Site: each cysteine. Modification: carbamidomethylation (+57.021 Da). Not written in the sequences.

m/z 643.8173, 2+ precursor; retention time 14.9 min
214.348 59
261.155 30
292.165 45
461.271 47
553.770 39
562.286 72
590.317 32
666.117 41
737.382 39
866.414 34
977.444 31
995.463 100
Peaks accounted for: 261.155: y2 +NK | 461.271: y3 +K(lac) | 590.317: y4 +E | 737.382: y5 +F | 866.414: y6 +E | 995.463: y7 +E | 562.286: y8(2+) +K | 292.165: b2 +YK | 977.444: y7-H2O | 553.770: y8-NH3(2+)
Match: YKEEFEK(lac)NK
Match confidence: very likely
Alternatives: -
Mods: lactylation on K7
Molecular formula: C58H87N13O20
Monoisotopic mass: 1285.6190 Da
Share of listed intensity explained: 82%
Protein match: LIM and SH3 domain protein 1 (LASP1, Q14847)
Stretches of unproven order: N8-K9

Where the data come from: The sample was sourced from Homo sapiens. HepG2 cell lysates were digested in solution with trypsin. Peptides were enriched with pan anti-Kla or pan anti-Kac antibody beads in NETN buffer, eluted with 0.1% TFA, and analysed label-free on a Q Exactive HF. Conditions of this sample: strain: HepG2; material: cells; health: hepatoblastoma; genotype: wild type; extract: lysine lactylation peptide enrichment (pan anti-Kla). Enzymatic digestion was performed using trypsin. Fragment spectra were generated by HCD and measured on Q Exactive HF.